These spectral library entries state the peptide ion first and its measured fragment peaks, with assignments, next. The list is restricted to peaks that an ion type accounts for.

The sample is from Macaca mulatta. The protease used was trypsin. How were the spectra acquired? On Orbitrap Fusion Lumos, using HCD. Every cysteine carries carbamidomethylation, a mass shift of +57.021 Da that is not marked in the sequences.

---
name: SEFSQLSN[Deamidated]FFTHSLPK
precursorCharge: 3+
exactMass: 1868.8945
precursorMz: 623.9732
peak_mz: [217.082, 189.087, 244.166, 1178.584, 829.458, 1091.551, 216.098, 589.796, 646.839, 1291.672, 701.860, 682.387, 827.922, 646.335, 753.888, 235.108, 976.533, 827.424, 363.168, 345.158, 546.276, 444.285, 207.113, 581.347, 226.156]
h: [9999, 7699, 6074, 5458, 3037, 2951, 2925, 2917, 2727, 2434, 2287, 2093, 1870, 1722, 1683, 1648, 1617, 1588, 1459, 1398, 1396, 1144, 1036, 998, 785]
label: ["b2+", "a2+", "y2+", "y10+", "y7+", "y9+", "int SQ", "y10++", "y11++ isotope", "y11+", "y12-NH3++", "y6+", "y14++ isotope", "y11++", "y13++", "int FS", "y8+", "y14++", "int FSQ", "int FSQ-H2O", "y9++", "y4+", "int FS-CO", "y5+", "y2-H2O+"]
Assignment confidence: almost certain

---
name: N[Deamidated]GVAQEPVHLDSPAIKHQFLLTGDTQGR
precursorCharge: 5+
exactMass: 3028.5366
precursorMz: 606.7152
peak_mz: [734.345, 633.298, 461.249, 847.427, 272.125, 576.275, 244.129, 360.200, 367.676, 343.164, 315.167, 232.141, 173.055, 716.337, 329.146, 615.286, 829.426, 562.304, 175.118, 358.670, 609.321, 677.857, 254.115]
h: [9999, 8266, 3759, 3457, 2812, 2788, 2702, 1777, 1501, 1411, 1357, 1313, 1297, 1074, 822, 734, 731, 597, 564, 563, 539, 536, 500]
label: ["y7+", "y6+", "y4+", "y8+", "b3+", "y5+", "a3+", "y3+", "y7++", "b4+", "a4+", "y2+", "b2+", "y7-H2O+", "int AQE", "y6-H2O+", "b16++", "y15+++", "y1+", "y7-H2O++", "y11-H2O++", "y12-H2O++", "b3-H2O+"]
Assignment confidence: almost certain

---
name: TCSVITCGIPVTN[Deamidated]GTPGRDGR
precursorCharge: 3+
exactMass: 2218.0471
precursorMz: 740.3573
peak_mz: [829.902, 886.443, 979.494, 779.378, 262.086, 614.310, 815.413, 232.141, 331.108, 430.177, 699.362, 408.211, 935.974, 349.119, 448.187, 1210.585, 413.203, 1227.614, 432.191, 234.091, 797.401, 319.108, 543.259, 420.191, 516.247, 877.438, 970.979, 657.346, 798.390, 770.373, 670.852, 175.119, 248.071]
h: [9999, 7944, 7128, 4314, 4301, 4282, 4016, 3491, 3242, 3215, 2496, 2488, 2280, 2256, 1507, 1328, 1166, 962, 954, 938, 671, 664, 531, 453, 447, 443, 440, 435, 417, 416, 387, 362, 355]
label: ["y16++", "y17++", "y19++", "y15++", "b2+", "y12++", "y8+", "y2+", "b3-H2O+", "b4-H2O+", "y14++", "y8++", "y18++", "b3+", "b4+", "y12-NH3+", "int PVTN[Deamidated]", "y12+", "int ITCG", "a2+", "y8-H2O+", "int TCG", "b5-H2O+", "a4+", "y10++", "y17-H2O++", "y19-NH3++", "y6+", "y8-NH3+", "y15-H2O++", "y13++", "y1+", "int CS"]
Assignment confidence: almost certain

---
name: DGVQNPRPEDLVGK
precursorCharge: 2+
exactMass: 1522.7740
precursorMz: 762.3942
peak_mz: [204.134, 1108.505, 1320.655, 1221.587, 704.883, 129.102, 1010.560, 1292.659, 303.204, 1377.672, 416.287, 1124.604, 147.113, 753.886, 186.124, 993.487, 272.125, 767.381, 1252.658, 130.086, 157.097, 554.761, 611.307, 757.410, 708.370, 228.134, 187.108, 595.281, 1235.641, 1204.570, 753.387, 514.225, 531.312, 400.182, 243.109, 626.840, 618.328, 342.128, 1091.489, 1303.637, 913.510, 244.129, 554.292, 173.056]
h: [9999, 7307, 7139, 5208, 3711, 3704, 3687, 2934, 2616, 2330, 2172, 2115, 1887, 1882, 1650, 1624, 1567, 1374, 1257, 1218, 1056, 945, 934, 920, 837, 753, 718, 690, 657, 648, 645, 628, 612, 567, 553, 512, 495, 486, 476, 431, 420, 389, 385, 306]
label: ["y2+", "b10+", "b12+", "b11+", "y13++", "y1-H2O+", "y9+", "a12+", "y3+", "b13+", "y4+", "y10+", "y1+", "precursor-NH3++", "y2-H2O+", "b9+", "b3+", "b7+", "y11+", "y1-NH3+", "int GV", "b10++", "b11++", "y7+", "int PRPEDL", "int VQ", "y2-NH3+", "int PRPED", "y11-NH3+", "b11-NH3+", "precursor-H2O++", "b5+", "y5+", "b4+", "int QN", "y11++", "y11-NH3++", "int PED", "b10-NH3+", "b12-NH3+", "y8+", "a3+", "y10-NH3++", "b2+"]
Assignment confidence: almost certain